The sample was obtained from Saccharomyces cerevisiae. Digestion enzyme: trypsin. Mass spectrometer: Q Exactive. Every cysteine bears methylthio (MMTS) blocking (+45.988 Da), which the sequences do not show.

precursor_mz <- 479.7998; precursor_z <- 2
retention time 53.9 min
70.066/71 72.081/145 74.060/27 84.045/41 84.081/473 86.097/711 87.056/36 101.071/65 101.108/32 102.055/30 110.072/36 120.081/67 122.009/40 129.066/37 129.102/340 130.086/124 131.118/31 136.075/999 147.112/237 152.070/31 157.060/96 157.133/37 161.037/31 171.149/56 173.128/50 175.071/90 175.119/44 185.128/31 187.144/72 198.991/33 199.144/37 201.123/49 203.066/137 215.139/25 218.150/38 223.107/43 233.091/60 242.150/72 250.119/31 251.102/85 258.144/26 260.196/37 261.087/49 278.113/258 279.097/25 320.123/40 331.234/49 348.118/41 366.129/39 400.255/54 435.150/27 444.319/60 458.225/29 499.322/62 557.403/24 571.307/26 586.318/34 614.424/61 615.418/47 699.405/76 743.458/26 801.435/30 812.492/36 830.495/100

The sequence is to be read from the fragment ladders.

With m/z 479.7998 and charge 2+, the precursor has a neutral mass of 957.585 Da.

The y ladder begins at 19.018 (water plus a proton) and is read from the C-terminus:
y1 147.112: +128.094 = K
y2 260.196: +113.084 = L/I
y(n) 615.418: +355.222 = an open gap
y(n) 743.458: +128.040 = Q
y(n) 830.495: +87.037 = S
From the last y ion up to MH+: 128.10 = K

b ladder, read from the N-terminal end, beginning with a proton (1.007):
b(n) 586.318: +585.311 = an open gap
b(n) 699.405: +113.087 = L/I
b(n) 812.492: +113.087 = L/I
Difference between MH+ less water and the last b ion: 128.09 = K

Across the two ladders, b 586.318 to the complement of y 615.418: 242.14 = possibly E + L/I, or K + N (order not shown)

What the steps support is KSQ[gap 242.14]LLK; they leave the rest open. Leu and Ile weigh the same, so both are written L.

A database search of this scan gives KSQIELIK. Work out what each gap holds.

242.14 = IE (calculated 242.127)
Calculated mass 957.586 Da; observed 957.585 Da.

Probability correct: 95%
Fragment ions:
- immonium E-H2O, 84.045
- immonium K-NH3, 84.081
- immonium L/I, 86.097
- immonium Q, 101.071
- a1, 101.108
- immonium E, 102.055
- y1-H2O, 129.102
- y1-NH3, 130.086
- y1, 147.112
- y2, 260.196
- int. SQIE, 458.225
- b5, 586.318
- y5, 615.418
- b6, 699.405
- y6, 743.458
- b7, 812.492
- y7, 830.495